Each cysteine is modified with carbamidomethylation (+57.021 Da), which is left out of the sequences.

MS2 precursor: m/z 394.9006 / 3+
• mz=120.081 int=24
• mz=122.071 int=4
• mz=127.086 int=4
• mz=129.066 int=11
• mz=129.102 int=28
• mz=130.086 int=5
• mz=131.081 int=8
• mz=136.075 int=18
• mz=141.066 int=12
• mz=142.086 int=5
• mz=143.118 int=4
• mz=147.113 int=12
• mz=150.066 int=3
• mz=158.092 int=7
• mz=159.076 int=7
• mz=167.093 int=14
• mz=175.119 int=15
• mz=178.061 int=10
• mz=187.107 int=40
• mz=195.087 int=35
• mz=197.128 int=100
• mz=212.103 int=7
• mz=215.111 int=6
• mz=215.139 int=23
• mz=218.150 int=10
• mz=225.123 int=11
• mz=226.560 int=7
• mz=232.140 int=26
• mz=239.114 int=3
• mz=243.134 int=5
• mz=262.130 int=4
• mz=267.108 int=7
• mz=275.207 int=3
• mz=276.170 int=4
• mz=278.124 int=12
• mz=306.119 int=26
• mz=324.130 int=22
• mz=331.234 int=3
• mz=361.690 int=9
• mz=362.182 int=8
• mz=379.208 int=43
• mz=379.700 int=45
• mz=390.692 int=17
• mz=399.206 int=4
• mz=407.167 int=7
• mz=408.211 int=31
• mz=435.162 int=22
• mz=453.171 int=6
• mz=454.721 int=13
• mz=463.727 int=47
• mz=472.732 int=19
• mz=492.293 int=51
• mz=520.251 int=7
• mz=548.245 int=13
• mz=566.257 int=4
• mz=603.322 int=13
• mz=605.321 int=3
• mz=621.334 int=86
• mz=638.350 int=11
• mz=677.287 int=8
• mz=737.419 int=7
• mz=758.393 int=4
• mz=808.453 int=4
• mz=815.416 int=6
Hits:
* LKLYGNYIAK (90%)
PTMs: none; Formula: C57H91N13O14; Monoisotopic mass: 1181.6808 Da; Error: -0.7 ppm; Intensity explained: 7%; Backbone bonds with an ion: 3 of 9; Source protein: Formate--tetrahydrofolate ligase (fhs, H9UD42); Organism: Fervidobacterium pennivorans
Fragment ions: 147.113 is y1 | 218.150 is y2 | 331.234 is y3 | 129.102 is y1-H2O | 130.086 is y1-NH3 | 136.075 is imm Y

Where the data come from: organism=Fervidobacterium pennivorans DSM 9078. Conditions of this sample: strain: DSM 9078; genome: CP003260. The digest was prepared with trypsin. MS/MS acquired on Orbitrap Exploris 480.